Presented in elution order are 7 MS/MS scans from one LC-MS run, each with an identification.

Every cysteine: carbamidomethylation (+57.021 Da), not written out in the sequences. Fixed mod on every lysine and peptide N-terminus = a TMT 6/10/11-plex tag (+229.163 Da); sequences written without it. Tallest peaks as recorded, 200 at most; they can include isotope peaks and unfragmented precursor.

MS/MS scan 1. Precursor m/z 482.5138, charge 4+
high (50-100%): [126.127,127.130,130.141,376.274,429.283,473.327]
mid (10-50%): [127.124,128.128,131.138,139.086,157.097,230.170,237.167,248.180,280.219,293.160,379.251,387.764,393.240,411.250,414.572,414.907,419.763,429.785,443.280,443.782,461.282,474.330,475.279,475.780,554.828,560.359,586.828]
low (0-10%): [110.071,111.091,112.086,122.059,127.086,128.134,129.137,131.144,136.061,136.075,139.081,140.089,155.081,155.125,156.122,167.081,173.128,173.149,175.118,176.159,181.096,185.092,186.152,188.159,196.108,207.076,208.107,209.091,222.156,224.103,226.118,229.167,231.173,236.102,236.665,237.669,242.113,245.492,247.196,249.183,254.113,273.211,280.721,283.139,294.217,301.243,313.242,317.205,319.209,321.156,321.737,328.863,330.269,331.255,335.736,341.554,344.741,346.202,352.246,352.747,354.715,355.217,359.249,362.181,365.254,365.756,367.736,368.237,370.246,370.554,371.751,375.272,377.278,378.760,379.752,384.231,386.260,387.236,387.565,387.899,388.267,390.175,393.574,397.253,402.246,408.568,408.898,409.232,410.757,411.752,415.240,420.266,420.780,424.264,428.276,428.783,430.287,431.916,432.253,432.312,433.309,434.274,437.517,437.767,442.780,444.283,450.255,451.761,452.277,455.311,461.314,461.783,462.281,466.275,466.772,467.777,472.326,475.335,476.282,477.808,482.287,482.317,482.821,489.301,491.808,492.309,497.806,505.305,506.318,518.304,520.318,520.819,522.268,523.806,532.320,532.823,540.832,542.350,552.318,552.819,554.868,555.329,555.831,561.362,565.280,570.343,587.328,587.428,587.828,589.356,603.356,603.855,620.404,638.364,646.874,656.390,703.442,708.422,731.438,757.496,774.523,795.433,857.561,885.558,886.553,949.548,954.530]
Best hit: KM[+15.9949]SQPGS[+79.9663]PSPK (confidence 0.98)
Molecular formula: C72[13C]12H143N17[15N]3O26PS
Share of listed intensity explained: 52%
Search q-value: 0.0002
Protein match: Chromodomain-helicase-DNA-binding protein 4 (CHD4, Q14839)
Interpreted peaks:
126.127 → reporter
127.124 → reporter
127.130 → reporter
128.128 → reporter
128.134 → reporter
129.137 → reporter
130.141 → reporter
131.138 → reporter
131.144 → reporter
230.170 → cleaved tag
231.173 → cleaved tag+i
237.167 → y2²⁺
237.669 → y2²⁺+i
283.139 → int QPG
294.217 → b1²⁺
359.249 → y1-NH3
367.736 → b2²⁺
368.237 → b2²⁺+i
376.274 → y1
377.278 → y1+i
402.246 → b3-H2O²⁺
411.250 → b3²⁺
411.752 → b3²⁺+i
466.275 → b4-H2O²⁺
473.327 → y2
474.330 → y2+i
475.279 → b4²⁺
475.335 → y2+2i
475.780 → b4²⁺+i
476.282 → b4²⁺+2i
523.806 → b5²⁺
542.350 → y3-H2O
552.318 → b6²⁺
552.819 → b6²⁺+i
560.359 → y3
561.362 → y3+i
586.828 → b7-H3PO4²⁺
587.328 → b7-H3PO4²⁺+i
587.428 → b1
587.828 → b7-H3PO4²⁺+2i
757.496 → b3-CH4SO
885.558 → b4-CH4SO
886.553 → b4-CH4SO+i
949.548 → b4

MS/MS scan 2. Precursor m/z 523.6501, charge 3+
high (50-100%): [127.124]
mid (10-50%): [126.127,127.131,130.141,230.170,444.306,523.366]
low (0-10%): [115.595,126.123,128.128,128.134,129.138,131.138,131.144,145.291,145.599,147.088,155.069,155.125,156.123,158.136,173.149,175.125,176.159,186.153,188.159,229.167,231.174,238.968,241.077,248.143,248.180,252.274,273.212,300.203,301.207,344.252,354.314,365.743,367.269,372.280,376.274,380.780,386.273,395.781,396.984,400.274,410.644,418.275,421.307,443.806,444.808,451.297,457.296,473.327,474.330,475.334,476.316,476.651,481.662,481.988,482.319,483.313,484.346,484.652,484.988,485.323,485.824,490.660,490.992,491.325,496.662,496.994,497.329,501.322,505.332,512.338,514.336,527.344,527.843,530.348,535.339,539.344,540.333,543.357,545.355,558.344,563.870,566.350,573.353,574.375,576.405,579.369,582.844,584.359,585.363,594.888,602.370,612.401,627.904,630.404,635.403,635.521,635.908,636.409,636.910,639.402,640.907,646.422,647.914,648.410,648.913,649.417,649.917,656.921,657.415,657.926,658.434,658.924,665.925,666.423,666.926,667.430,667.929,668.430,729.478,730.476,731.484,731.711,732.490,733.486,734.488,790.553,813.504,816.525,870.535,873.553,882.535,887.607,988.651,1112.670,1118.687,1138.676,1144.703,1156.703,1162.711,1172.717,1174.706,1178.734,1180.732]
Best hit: AVTT[+79.9663]PGKK (confidence 0.95)
Molecular formula: C59[13C]12H125N13[15N]3O20P
Share of listed intensity explained: 68%
Protein match: Nucleolin (NCL, P19338)
Interpreted peaks:
126.123 → reporter
126.127 → reporter
127.124 → reporter
127.131 → reporter
128.128 → reporter
128.134 → reporter
129.138 → reporter
130.141 → reporter
131.138 → reporter
131.144 → reporter
230.170 → cleaved tag
231.174 → cleaved tag+i
273.212 → a1
301.207 → b1
367.269 → y2²⁺
372.280 → a2
376.274 → y1
395.781 → y3²⁺
400.274 → b2
444.306 → y4²⁺
444.808 → y4²⁺+i
473.327 → a3
474.330 → a3+i
475.334 → a3+2i
483.313 → b3-H2O
485.824 → y5-H3PO4²⁺
490.992 → p-H3PO4³⁺
491.325 → p-H3PO4³⁺+i
501.322 → b3
512.338 → int PGK
584.359 → b4-H3PO4
585.363 → b4-H3PO4+i
790.553 → y3
887.607 → y4

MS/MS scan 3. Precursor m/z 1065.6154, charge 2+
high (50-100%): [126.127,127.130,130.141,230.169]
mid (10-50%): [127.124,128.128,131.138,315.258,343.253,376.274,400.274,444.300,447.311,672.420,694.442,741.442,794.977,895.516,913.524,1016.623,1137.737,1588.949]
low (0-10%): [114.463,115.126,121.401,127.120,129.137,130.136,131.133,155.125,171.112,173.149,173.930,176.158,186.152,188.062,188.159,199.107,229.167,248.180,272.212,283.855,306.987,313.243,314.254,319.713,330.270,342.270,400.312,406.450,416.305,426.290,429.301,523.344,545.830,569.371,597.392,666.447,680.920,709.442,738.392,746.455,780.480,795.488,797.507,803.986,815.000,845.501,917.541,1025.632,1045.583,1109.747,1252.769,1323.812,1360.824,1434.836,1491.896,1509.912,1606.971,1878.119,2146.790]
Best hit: ITPPAAKPGS[+79.9663]PQAK (confidence 0.99)
Molecular formula: C85[13C]12H164N20[15N]3O27P
Share of listed intensity explained: 83%
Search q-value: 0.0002
Protein match: Nuclear pore complex protein Nup214 (NUP214, P35658)
Interpreted peaks:
126.127 → reporter
127.120 → reporter
127.124 → reporter
127.130 → reporter
128.128 → reporter
129.137 → reporter
130.136 → reporter
130.141 → reporter
131.133 → reporter
131.138 → reporter
171.112 → int TP-CO
199.107 → int TP
230.169 → cleaved tag
315.258 → a1
343.253 → b1
376.274 → y1
416.305 → a2
426.290 → b2-H2O
429.301 → y2-H2O
444.300 → b2
447.311 → y2
523.344 → b3-H2O
569.371 → b7²⁺
597.392 → int PAAK
672.420 → y4
680.920 → b10-H3PO4²⁺
694.442 → int PPAAK
709.442 → b5
741.442 → y5-H3PO4
746.455 → y11-H3PO4²⁺
780.480 → b6
794.977 → y12-H3PO4²⁺
845.501 → y13-H3PO4²⁺
895.516 → y7-H3PO4
1016.623 → p-H3PO4²⁺
1109.747 → a7
1137.737 → b7
1252.769 → y8-H3PO4
1323.812 → y9-H3PO4
1360.824 → b10-H3PO4
1491.896 → y11-H3PO4
1588.949 → y12-H3PO4

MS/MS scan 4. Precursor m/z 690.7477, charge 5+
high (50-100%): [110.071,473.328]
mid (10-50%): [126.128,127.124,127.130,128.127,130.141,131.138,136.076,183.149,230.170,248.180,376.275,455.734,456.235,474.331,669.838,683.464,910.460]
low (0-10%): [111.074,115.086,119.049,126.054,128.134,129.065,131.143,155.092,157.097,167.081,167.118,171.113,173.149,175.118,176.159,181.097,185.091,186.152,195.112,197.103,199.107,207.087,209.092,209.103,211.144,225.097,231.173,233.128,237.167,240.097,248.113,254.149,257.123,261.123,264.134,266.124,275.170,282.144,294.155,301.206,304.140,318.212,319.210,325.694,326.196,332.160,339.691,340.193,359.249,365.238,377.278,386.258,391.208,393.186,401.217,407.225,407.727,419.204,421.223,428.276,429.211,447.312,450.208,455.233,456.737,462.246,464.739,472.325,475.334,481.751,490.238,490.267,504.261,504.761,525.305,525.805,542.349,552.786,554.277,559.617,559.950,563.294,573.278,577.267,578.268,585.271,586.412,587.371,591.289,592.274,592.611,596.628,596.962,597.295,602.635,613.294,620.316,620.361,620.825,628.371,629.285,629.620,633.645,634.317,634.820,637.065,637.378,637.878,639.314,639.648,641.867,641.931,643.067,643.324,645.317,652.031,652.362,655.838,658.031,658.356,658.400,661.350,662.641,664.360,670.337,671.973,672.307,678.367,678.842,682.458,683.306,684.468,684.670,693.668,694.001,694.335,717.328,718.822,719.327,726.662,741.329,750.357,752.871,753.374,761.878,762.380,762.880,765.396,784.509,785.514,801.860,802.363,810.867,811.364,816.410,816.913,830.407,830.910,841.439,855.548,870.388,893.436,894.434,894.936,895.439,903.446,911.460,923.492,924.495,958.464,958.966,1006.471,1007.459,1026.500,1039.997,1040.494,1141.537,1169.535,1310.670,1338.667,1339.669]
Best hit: YREYS[+79.9663]PPYAPSHQQYPPSHATPLPK (confidence 0.99)
Molecular formula: C151[13C]8H232N37[15N]2O45P
Share of listed intensity explained: 78%
Protein match: Zinc finger CCCH domain-containing protein 4 (ZC3H4, Q9UPT8)
Interpreted peaks:
110.071 → imm. H
111.074 → imm. H+i
126.128 → reporter
127.124 → reporter
127.130 → reporter
128.127 → reporter
128.134 → reporter
130.141 → reporter
131.138 → reporter
131.143 → reporter
136.076 → imm. Y
157.097 → int PS-CO
167.081 → int PS-H2O
167.118 → int PP-CO
171.113 → int TP-CO
181.097 → int TP-H2O
183.149 → int PL-CO
185.091 → int PS
195.112 → int PP
197.103 → int SH-CO
199.107 → int TP
207.087 → int SH-H2O
209.103 → int HA
211.144 → int PL
225.097 → int SH
230.170 → cleaved tag
231.173 → cleaved tag+i
233.128 → int PY-CO
237.167 → y2²⁺
257.123 → int QQ
261.123 → int PY
264.134 → int PPS-H2O
266.124 → int HQ
275.170 → b2²⁺
282.144 → int PPS
332.160 → int PYA
339.691 → b3²⁺
340.193 → b3²⁺+i
359.249 → y1-NH3
365.238 → a1
376.275 → y1
377.278 → y1+i
393.186 → int APSH
419.204 → int PPSH
421.223 → b4²⁺
428.276 → y6²⁺
429.211 → int PPYA
450.208 → int PSHQ
455.734 → b5-H3PO4²⁺
456.235 → b5-H3PO4²⁺+i
456.737 → b5-H3PO4²⁺+2i
473.328 → y2
474.331 → y2+i
475.334 → y2+2i
490.238 → int PPSHA
504.261 → b6-H3PO4²⁺
504.761 → b6-H3PO4²⁺+i
552.786 → b7-H3PO4²⁺
578.268 → int PSHQQ
586.412 → y3
591.289 → int PPSHAT
613.294 → int PPYAPS
628.371 → y10-H2O²⁺
629.285 → b13³⁺
629.620 → b13³⁺+i
634.317 → b8-H3PO4²⁺
634.820 → b8-H3PO4²⁺+i
637.378 → y10²⁺
637.878 → y10²⁺+i
661.350 → b3-NH3
669.838 → b9-H3PO4²⁺
670.337 → b9-H3PO4²⁺+i
671.973 → b14³⁺
672.307 → b14³⁺+i
683.306 → b8²⁺
683.464 → y4
684.468 → y4+i
718.822 → b9²⁺
719.327 → b9²⁺+i
741.329 → int PSHQQY
761.878 → b11-H3PO4²⁺
762.380 → b11-H3PO4²⁺+i
762.880 → b11-H3PO4²⁺+2i
784.509 → y5
785.514 → y5+i
801.860 → b11-H2O²⁺
802.363 → b11-H2O²⁺+i
810.867 → b11²⁺
811.364 → b11²⁺+i
830.407 → b12-H3PO4²⁺
830.910 → b12-H3PO4²⁺+i
841.439 → b4
855.548 → y6
870.388 → b12-H2O²⁺
894.434 → b13-H3PO4²⁺
894.936 → b13-H3PO4²⁺+i
895.439 → b13-H3PO4²⁺+2i
910.460 → b5-H3PO4
911.460 → b5-H3PO4+i
958.464 → b14-H3PO4²⁺
958.966 → b14-H3PO4²⁺+i
1007.459 → b14²⁺
1039.997 → b15-H3PO4²⁺
1040.494 → b15-H3PO4²⁺+i
1338.667 → b9-H3PO4
1339.669 → b9-H3PO4+i

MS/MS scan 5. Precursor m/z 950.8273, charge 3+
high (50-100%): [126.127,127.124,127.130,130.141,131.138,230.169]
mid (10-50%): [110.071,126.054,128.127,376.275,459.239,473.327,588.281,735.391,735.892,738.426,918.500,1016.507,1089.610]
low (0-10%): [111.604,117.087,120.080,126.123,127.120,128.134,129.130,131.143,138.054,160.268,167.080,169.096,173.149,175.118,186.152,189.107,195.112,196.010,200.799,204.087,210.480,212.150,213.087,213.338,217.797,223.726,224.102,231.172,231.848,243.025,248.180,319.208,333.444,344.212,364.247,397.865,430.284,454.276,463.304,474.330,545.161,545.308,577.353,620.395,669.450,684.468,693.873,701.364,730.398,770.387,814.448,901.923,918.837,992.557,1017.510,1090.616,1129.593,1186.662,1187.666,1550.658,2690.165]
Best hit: NDELLSDLTRT[+79.9663]PPPPSSTFPK (confidence 0.98)
Molecular formula: C118[13C]8H203N28[15N]2O42P
Share of listed intensity explained: 75%
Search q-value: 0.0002
Protein match: Pleckstrin homology-like domain family B member 2 (PHLDB2, Q86SQ0)
Interpreted peaks:
120.080 → imm. F
126.123 → reporter
126.127 → reporter
127.120 → reporter
127.124 → reporter
127.130 → reporter
128.127 → reporter
128.134 → reporter
129.130 → reporter
130.141 → reporter
131.138 → reporter
131.143 → reporter
230.169 → cleaved tag
231.172 → cleaved tag+i
344.212 → b1
376.275 → y1
459.239 → b2
473.327 → y2
474.330 → y2+i
545.308 → y8²⁺
588.281 → b3
620.395 → y3
693.873 → b10²⁺
701.364 → b4
735.391 → b11-H3PO4²⁺
735.892 → b11-H3PO4²⁺+i
814.448 → b5
992.557 → y7
1016.507 → b7
1017.510 → b7+i
1089.610 → y8
1090.616 → y8+i
1129.593 → b8
1186.662 → y9
1187.666 → y9+i

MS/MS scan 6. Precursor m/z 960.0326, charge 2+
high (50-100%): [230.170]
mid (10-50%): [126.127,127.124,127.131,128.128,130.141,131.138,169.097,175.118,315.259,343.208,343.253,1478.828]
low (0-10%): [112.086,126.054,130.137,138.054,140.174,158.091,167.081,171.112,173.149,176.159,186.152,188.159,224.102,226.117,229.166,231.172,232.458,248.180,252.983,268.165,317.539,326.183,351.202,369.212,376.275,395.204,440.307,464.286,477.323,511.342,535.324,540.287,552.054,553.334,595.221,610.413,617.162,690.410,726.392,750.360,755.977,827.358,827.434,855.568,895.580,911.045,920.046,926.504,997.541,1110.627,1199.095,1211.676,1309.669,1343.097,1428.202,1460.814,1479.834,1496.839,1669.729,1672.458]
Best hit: IPAVTLAVTSVAGS[+79.9663]PAR (confidence 0.95)
Molecular formula: C79[13C]4H145N21[15N]O27P
Share of listed intensity explained: 81%
Protein match: Microtubule cross-linking factor 1 (MTCL1, Q9Y4B5)
Interpreted peaks:
112.086 → imm. R-NH3
126.127 → reporter
127.124 → reporter
127.131 → reporter
128.128 → reporter
130.137 → reporter
130.141 → reporter
131.138 → reporter
158.091 → y1-NH3
169.097 → int PA
171.112 → int AV
175.118 → y1
230.170 → cleaved tag
231.172 → cleaved tag+i
268.165 → int PAV
315.259 → a1
326.183 → y3-NH3
343.208 → y3
343.253 → b1
369.212 → int PAVT
440.307 → b2
511.342 → b3
540.287 → y6-H3PO4
553.334 → int PAVTLA
610.413 → b4
726.392 → y8-H3PO4
827.434 → y9-H3PO4
895.580 → b7
911.045 → p-H3PO4²⁺
926.504 → y10-H3PO4
997.541 → y11-H3PO4
1110.627 → y12-H3PO4
1211.676 → y13-H3PO4
1478.828 → y16-H3PO4
1479.834 → y16-H3PO4+i

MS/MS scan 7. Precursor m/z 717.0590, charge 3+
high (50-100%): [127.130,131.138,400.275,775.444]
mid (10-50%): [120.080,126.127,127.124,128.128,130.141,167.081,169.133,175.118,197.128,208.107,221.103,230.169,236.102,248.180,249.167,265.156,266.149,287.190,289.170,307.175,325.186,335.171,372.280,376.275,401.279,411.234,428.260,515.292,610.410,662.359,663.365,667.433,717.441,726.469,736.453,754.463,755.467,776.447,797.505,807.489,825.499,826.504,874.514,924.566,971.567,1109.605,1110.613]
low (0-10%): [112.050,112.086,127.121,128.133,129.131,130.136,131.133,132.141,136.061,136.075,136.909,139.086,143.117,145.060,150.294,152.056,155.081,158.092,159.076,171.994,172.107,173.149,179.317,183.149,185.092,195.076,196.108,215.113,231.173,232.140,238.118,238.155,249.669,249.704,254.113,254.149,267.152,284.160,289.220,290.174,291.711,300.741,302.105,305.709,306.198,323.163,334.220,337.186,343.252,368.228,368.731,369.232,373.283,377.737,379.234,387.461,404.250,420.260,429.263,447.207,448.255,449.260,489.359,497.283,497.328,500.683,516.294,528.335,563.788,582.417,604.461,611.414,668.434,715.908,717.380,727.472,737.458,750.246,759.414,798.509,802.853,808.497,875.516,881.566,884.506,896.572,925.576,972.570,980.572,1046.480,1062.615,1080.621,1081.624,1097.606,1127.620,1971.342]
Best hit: GLPLGSAVSS[+79.9663]PVLFSPVGR (confidence 0.85) / GLPLGSAVS[+79.9663]SPVLFSPVGR (confidence 0.15)
Same sequence; the site is what is uncertain.
Molecular formula: C92[13C]4H159N23[15N]O29P
Share of listed intensity explained: 71%
Protein match: Nuclear pore complex protein Nup133 (NUP133, Q8WUM0)
Interpreted peaks, taking the likeliest candidate:
112.086 → imm. R-NH3
120.080 → imm. F
126.127 → reporter
127.121 → reporter
127.124 → reporter
127.130 → reporter
128.128 → reporter
128.133 → reporter
129.131 → reporter
130.136 → reporter
130.141 → reporter
131.133 → reporter
131.138 → reporter
132.141 → reporter+i
145.060 → int GS
158.092 → y1-NH3
159.076 → int SA
167.081 → int SP-H2O
169.133 → int PV-CO
175.118 → y1
185.092 → int SP
197.128 → int PV
215.113 → y2-NH3
230.169 → cleaved tag
231.173 → cleaved tag+i
232.140 → y2
254.149 → int PVG
266.149 → int SPV-H2O
267.152 → int SPV-H2O+i
284.160 → int SPV
287.190 → b1
372.280 → a2
373.283 → a2+i
400.275 → b2
401.279 → b2+i
411.234 → y4-NH3
428.260 → y4
429.263 → y4+i
497.283 → y5-H2O
497.328 → b3
515.292 → y5
516.294 → y5+i
582.417 → a4
610.410 → b4
611.414 → b4+i
662.359 → y6
663.365 → y6+i
667.433 → b5
668.434 → b5+i
726.469 → a6
727.472 → a6+i
736.453 → b6-H2O
737.458 → b6-H2O+i
754.463 → b6
755.467 → b6+i
775.444 → y7
776.447 → y7+i
797.505 → a7
798.509 → a7+i
807.489 → b7-H2O
808.497 → b7-H2O+i
825.499 → b7
826.504 → b7+i
874.514 → y8
875.516 → y8+i
896.572 → a8
924.566 → b8
925.576 → b8+i
971.567 → y9
972.570 → y9+i
1080.621 → b10-H3PO4
1081.624 → b10-H3PO4+i
1127.620 → y11-H3PO4

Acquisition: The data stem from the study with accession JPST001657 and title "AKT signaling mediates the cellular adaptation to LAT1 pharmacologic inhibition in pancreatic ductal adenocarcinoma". Source organism: Homo sapiens. The protease used was trypsin. Source instrument: Q Exactive.